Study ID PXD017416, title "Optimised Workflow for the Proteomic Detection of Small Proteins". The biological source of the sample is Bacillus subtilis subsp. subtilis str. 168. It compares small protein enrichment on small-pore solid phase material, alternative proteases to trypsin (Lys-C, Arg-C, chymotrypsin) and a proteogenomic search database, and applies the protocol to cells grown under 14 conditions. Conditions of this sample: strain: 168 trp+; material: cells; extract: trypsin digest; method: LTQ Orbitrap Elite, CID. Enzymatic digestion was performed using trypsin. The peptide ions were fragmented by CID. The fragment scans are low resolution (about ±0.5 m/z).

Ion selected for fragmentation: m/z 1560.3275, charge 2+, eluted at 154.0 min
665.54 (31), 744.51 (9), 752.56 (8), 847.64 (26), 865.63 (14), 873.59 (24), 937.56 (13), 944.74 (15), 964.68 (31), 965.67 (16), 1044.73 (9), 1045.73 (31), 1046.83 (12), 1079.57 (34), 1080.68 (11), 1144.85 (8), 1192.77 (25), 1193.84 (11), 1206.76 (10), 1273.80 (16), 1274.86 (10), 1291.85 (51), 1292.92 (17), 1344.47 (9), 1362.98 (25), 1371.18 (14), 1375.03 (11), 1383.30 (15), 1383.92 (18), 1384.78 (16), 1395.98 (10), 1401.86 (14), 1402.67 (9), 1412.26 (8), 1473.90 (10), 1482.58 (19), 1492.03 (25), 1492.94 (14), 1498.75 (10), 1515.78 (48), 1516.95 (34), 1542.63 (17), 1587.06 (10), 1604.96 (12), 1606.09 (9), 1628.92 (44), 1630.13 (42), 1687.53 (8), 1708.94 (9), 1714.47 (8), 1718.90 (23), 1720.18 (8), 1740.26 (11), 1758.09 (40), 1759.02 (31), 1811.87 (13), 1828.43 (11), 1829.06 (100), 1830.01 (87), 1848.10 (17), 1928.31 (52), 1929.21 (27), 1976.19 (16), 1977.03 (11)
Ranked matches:
1. (cam)-VPTPNVSLVDLVAELNQEVTAEEVNAALK [likely]
Matched peaks: 665.54 b6 | 744.51 y7 | 752.56 b7 | 847.64 b8-H2O | 865.63 b8 | 873.59 y8 | 944.74 y9 | 964.68 b9 | 965.67 b9 13C | 1045.73 y10 | 1046.83 y10 13C | 1079.57 b10 | 1080.68 b10 13C | 1144.85 y11 | 1192.77 b11 | 1193.84 b11 13C | 1273.80 y12 or b12-H2O | 1291.85 b12 | 1292.92 b12 13C | 1362.98 b13 | 1383.30 y26²⁺ | 1401.86 y13 | 1402.67 y13 13C | 1473.90 b14-H2O | 1482.58 y28²⁺ | 1492.03 b14 | 1492.94 b14 13C | 1515.78 y14 | 1516.95 y14 13C | 1587.06 b15-H2O | 1604.96 b15 | 1606.09 b15 13C | 1628.92 y15 | 1718.90 b16 | 1758.09 y16 | 1759.02 y16 13C | 1829.06 y17 | 1830.01 y17 13C | 1928.31 y18 | 1929.21 y18 13C | 1976.19 b18 | 1977.03 b18 13C